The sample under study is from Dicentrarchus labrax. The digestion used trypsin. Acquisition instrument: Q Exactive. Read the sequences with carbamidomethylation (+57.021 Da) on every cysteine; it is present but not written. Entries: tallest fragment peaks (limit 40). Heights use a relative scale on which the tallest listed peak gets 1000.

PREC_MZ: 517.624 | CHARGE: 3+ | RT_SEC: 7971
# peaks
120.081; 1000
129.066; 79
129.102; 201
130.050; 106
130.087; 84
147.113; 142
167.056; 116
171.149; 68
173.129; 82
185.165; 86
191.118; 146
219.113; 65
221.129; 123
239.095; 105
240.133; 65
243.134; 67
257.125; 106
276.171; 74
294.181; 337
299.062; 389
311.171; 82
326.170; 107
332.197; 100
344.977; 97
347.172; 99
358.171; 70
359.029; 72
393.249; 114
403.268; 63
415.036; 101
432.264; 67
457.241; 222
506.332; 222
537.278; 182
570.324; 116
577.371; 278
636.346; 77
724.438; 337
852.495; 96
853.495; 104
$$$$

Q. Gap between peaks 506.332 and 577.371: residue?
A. The spacing comes out at 71.039. That corresponds to alanine (A), residue mass 71.037.

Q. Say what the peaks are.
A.
- y1+, 147.113
- y2+, 294.181
- y3+, 393.249
- y4+, 506.332
- y5+, 577.371
- y6+, 724.438
- y8+, 852.495
- b4+, 457.241
- b5+, 570.324
- y1-H2O+, 129.102
- y1-NH3+, 130.087
- y2-H2O+, 276.171
- b3-H2O+, 311.171
- a2+, 173.129
- internal GA, 129.066
- internal AF-CO, 191.118
- internal AF, 219.113
- internal LE, 243.134
- internal QQ, 257.125
- internal FAL, 332.197
- internal GAFA, 347.172
- internal TQQ, 358.171
- immonium F, 120.081
- y8+ isotope, 853.495

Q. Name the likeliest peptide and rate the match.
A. VTQQLEGAFALVFK 99%

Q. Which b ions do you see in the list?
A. b4 and b5.

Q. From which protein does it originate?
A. glutamine--fructose-6-phosphate transaminase (isomerizing) (A0A8P4K3S6), residues 177 to 190 (other genes whose proteins hold it: 5).